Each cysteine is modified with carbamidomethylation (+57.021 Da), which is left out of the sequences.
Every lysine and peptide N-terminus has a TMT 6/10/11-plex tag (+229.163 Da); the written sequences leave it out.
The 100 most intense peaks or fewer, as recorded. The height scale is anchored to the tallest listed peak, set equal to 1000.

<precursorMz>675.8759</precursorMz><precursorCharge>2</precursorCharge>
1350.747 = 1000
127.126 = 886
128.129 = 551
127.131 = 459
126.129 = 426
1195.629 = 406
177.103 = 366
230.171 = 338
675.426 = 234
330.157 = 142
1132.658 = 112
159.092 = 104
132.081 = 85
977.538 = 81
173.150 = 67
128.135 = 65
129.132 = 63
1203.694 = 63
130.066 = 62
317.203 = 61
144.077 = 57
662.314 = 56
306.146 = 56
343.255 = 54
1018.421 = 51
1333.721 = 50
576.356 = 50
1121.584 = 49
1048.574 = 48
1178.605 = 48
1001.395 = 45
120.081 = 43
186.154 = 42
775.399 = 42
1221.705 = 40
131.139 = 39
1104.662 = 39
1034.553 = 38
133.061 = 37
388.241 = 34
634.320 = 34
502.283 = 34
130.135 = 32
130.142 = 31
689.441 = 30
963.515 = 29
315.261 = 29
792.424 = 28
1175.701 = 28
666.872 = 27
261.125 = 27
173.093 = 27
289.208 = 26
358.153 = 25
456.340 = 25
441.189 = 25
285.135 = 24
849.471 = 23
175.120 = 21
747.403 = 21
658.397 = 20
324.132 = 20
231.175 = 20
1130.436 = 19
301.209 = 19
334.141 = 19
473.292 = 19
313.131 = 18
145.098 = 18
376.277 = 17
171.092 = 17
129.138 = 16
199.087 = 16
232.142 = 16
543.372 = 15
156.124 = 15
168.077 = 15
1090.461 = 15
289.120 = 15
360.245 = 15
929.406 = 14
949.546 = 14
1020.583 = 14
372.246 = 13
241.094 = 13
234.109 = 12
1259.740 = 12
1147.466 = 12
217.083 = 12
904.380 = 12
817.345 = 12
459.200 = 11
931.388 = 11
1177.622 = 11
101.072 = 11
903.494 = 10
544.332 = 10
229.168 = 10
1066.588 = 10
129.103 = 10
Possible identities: {"SANCLKAE": "90%"}
Mods: only the fixed ones
Theoretical neutral mass: 1349.7379 Da
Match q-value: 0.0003
Neutral mass: 1349.737 Da
Order not shown by the fragments: none
Peak assignments:
- 126.129: reporter
- 127.126: reporter
- 127.131: reporter
- 128.129: reporter
- 128.135: reporter
- 129.132: reporter
- 129.138: reporter
- 130.135: reporter
- 130.142: reporter
- 131.139: reporter
- 230.171: intact tag
- 231.175: intact tag isotope
- 289.208: a(1)
- 317.203: b(1)
- 360.245: a(2)
- 388.241: b(2)
- 502.283: b(3)
- 576.356: y(3)
- 634.320: a(4)
- 662.314: b(4)
- 666.872: prec-H2O^2+
- 689.441: y(4)
- 747.403: a(5)
- 775.399: b(5)
- 849.471: y(5)
- 963.515: y(6)
- 1034.553: y(7)
- 1104.662: a(6)
- 1132.658: b(6)
- 1175.701: a(7)
- 1203.694: b(7)
- 1350.747: prec

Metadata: The specimen is from Cupriavidus necator H16. Experimental condition: strain: H16; material: cells. The peptides come from proteins digested with trypsin. Note that the instrument was Q Exactive. Fragment peaks have been charge-reduced to 1+ wherever their charge could be determined.